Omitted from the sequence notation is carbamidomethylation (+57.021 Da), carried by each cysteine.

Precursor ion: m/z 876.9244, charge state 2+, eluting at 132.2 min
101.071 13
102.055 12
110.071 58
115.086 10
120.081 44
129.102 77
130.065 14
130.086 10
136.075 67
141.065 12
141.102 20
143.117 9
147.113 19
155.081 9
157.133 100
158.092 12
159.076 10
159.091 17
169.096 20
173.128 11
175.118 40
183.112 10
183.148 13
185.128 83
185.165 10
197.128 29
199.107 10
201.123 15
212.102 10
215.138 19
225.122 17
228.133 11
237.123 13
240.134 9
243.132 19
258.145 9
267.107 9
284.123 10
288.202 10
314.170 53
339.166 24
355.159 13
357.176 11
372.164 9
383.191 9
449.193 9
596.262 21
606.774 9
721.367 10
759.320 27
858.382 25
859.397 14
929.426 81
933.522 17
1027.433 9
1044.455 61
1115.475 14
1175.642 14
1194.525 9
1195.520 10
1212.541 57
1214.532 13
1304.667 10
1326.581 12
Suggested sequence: AIELNPAN[+0.9840]AVYFCNR
Certainty: 99%
Formula: C77H117N21O24S; Calculated mass: 1751.8301 Da; Precursor error: +2.4 ppm; Share of listed intensity explained: 63%; Bonds covered: 11 of 14; Protein: Small glutamine-rich tetratricopeptide repeat-containing protein alpha (SGTA, O43765); Position in protein: 117-131; Taxon: Homo sapiens; Residues whose order the peaks leave open: A1-I2, P6-A7, C13-N14
Labelled peaks: 102.055 imm E, 120.081 imm F, 136.075 imm Y, 141.102 int(PA-CO), 157.133 a2, 158.092 y1-NH3, 169.096 int(PA), 175.118 y1, 185.128 b2, 212.102 int(NP), 215.138 int(IE-CO), 225.122 int(IE-H2O), 228.133 int(LN), 243.132 int(IE), 284.123 int(PAN[+0.9840]), 314.170 b3, 339.166 int(ELN-H2O), 355.159 int(PAN[+0.9840]A), 357.176 int(ELN), 449.193 y3, 596.262 y4, 606.774 y10(2+), 759.320 y5, 858.382 y6, 929.426 y7, 1027.433 y8-NH3, 1044.455 y8, 1195.520 y10-NH3, 1212.541 y10, 1326.581 y11

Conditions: Derived from Homo sapiens. Sample details: material: peripheral blood mononuclear cells; treatment: inflammatory stimulation plus dexamethasone; extract: cytoplasmic proteins. Protein cleavage by trypsin. Fragment ions were generated by HCD.